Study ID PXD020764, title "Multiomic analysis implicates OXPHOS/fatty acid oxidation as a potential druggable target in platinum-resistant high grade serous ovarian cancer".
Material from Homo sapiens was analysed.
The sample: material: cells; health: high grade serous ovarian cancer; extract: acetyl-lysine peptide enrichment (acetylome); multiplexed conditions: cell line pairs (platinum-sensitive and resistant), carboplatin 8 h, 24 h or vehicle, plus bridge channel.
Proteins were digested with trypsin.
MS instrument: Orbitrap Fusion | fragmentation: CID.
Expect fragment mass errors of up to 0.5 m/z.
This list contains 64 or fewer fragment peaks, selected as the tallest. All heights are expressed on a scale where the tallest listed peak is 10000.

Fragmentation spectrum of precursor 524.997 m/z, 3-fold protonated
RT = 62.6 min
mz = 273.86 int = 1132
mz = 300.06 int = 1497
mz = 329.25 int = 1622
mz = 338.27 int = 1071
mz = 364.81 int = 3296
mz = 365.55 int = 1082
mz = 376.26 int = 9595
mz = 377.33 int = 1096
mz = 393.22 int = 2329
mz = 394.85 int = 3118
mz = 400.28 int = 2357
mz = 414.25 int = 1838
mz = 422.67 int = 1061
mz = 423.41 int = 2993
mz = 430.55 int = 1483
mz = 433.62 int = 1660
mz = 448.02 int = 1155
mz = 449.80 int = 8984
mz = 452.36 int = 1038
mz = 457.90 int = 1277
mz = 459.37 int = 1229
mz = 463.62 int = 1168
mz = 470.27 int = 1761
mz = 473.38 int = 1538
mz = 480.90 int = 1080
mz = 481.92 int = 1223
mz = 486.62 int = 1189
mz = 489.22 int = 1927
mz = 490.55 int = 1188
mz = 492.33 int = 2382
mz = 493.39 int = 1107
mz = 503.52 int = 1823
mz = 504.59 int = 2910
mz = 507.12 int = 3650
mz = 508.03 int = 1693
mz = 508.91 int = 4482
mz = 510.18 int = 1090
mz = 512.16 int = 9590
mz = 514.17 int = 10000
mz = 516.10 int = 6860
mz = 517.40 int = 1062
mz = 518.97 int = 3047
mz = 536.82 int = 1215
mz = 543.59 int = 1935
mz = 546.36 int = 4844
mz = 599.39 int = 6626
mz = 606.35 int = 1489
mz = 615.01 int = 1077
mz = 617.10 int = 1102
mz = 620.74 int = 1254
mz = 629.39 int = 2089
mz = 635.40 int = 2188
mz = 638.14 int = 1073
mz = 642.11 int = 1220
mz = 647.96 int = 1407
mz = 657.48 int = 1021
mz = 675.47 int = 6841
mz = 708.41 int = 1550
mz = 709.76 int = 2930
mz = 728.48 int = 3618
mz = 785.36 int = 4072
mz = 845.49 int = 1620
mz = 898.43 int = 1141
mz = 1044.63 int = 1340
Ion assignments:
y1 +K[+229.1629]: 376.26
y2 +K[+42.0106]: 546.36
y2++: 273.86
y3 +E: 675.47
y3++: 338.27
y4++ +I: 394.85
y5 +G: 845.49
y5++: 423.41
b4: 629.39
b5 +V: 728.48
b5++: 364.81
b6 +G: 785.36
b6++: 393.22
b7++ +I: 449.80
b8++ +E: 514.17
b9++ +K[+42.0106]: 599.39
parent-H2O+++: 518.97
y1 M+1: 377.33
Ranked matches:
1. [+229.1629]-ASQLVGIEK[+42.0106]K[+229.1629] | 99%
Calculated monoisotopic mass: 1571.9652 Da; Share of listed intensity explained: 47%; Backbone bonds with an ion: 6 of 9; Taxon: Homo sapiens; Observed mass: 1571.969 Da